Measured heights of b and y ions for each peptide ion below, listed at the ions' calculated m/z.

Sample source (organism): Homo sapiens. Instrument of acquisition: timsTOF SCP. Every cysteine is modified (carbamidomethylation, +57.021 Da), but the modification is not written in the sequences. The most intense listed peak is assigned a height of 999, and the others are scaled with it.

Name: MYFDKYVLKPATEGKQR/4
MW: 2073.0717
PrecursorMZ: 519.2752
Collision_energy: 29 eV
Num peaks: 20
295.111 551 b2
303.178 461 y2
431.272 423 y3
443.741 973 y8++
488.294 704 y4
507.788 781 y9++
557.206 858 b4
564.330 679 y10++
617.337 999 y5
643.336 871 b10++
685.301 333 b5
695.396 525 y12++
718.384 551 y6
789.421 704 y7
848.365 128 b6
886.458 653 b15++
886.474 884 y8
890.491 781 y15++
1014.569 461 y9
1127.653 538 y10

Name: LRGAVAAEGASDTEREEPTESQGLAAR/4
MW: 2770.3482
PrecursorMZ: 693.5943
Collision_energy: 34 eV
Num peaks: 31
246.156 374 y2
317.193 999 y3
320.200 478 b7++
327.214 356 b3
398.251 78 b4
413.233 460 b9++
430.277 174 y4
448.751 495 b10++
487.299 851 y5
492.267 643 b11++
497.319 582 b5
515.270 886 y10++
568.357 756 b6
615.357 469 y6
639.394 539 b7
702.389 521 y7
722.363 452 y13++
768.436 400 b8
786.884 660 y14++
825.458 269 b9
831.432 426 y8
837.408 582 y15++
871.919 634 b17++
894.922 374 y16++
896.495 356 b10
932.480 321 y9
938.438 339 y17++
973.956 374 y18++
1002.467 487 y19++
1029.532 278 y10
1158.575 374 y11

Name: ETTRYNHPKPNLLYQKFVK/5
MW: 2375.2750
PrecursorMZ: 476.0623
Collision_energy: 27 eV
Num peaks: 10
393.250 825 y3
406.737 999 y6++
463.279 858 y7++
521.345 836 y4
625.369 923 y10++
649.403 565 y5
765.353 803 b6
812.466 630 y6
902.411 684 b7
925.551 250 y7

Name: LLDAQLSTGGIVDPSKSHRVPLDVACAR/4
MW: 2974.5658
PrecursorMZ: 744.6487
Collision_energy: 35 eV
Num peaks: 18
227.175 693 b2
246.156 102 y2
342.202 726 b3
413.239 670 b4
541.298 307 b5
576.292 738 y5
647.346 749 y11++
654.382 829 b6
690.862 545 y12++
754.909 988 y13++
798.436 522 b16++
804.403 386 y7
842.462 590 b8
846.952 999 y15++
901.456 783 y8
904.465 760 y16++
953.999 238 y17++
1067.563 738 y20++

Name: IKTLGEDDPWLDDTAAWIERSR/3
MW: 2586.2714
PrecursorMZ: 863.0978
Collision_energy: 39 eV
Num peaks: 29
242.186 579 b2
262.151 384 y2
343.234 608 b3
418.252 362 y3
423.733 434 y6++
456.318 326 b4
513.340 319 b5
545.294 673 y9++
547.295 275 y4
602.807 348 y10++
642.382 290 b6
660.321 130 y11++
660.379 521 y5
692.343 94 b12++
716.863 311 y12++
757.409 188 b7
800.380 87 b14++
835.899 398 b15++
858.429 999 y14++
872.436 391 b8
915.942 463 y15++
917.495 709 y7
973.456 384 y16++
1037.977 195 y17++
1066.488 470 y18++
1089.580 232 y9
1123.030 340 y19++
1173.553 442 y20++
1268.652 340 b11

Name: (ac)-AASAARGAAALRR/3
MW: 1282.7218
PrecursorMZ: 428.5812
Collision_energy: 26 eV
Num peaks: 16
258.174 47 y4++
272.124 300 b3
331.220 135 y2
435.773 585 y8++
444.304 259 y3
471.291 217 y9++
477.262 233 b11++
506.810 176 y10++
550.326 740 y11++
555.312 342 b12++
570.299 321 b6
585.844 999 y12++
586.378 259 y5
657.415 274 y6
698.358 176 b8
714.437 316 y7

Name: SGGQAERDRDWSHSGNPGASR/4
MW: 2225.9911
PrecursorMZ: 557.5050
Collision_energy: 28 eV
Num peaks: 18
330.141 669 b4
333.188 768 y3
390.210 793 y4
441.712 495 y9++
479.228 537 b9++
485.228 537 y10++
487.262 999 y5
536.742 660 b10++
601.305 330 y6
629.782 495 b11++
658.327 438 y7
673.298 537 b12++
686.322 669 b7
741.827 520 b13++
745.359 198 y8
801.349 363 b8
813.854 644 b15++
870.875 503 b16++

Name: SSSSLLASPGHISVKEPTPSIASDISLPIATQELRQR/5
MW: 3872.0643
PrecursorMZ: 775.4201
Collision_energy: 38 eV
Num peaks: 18
262.103 820 b3
303.178 603 y2
349.135 94 b4
462.219 386 b5
501.278 330 y8++
557.820 848 y9++
575.304 377 b6
606.346 952 y10++
662.888 744 y11++
706.404 999 y12++
762.946 707 y13++
863.976 782 y15++
887.447 509 b10
899.495 537 y16++
930.512 679 y7
956.037 358 y17++
1001.549 104 y8
1048.079 519 y19++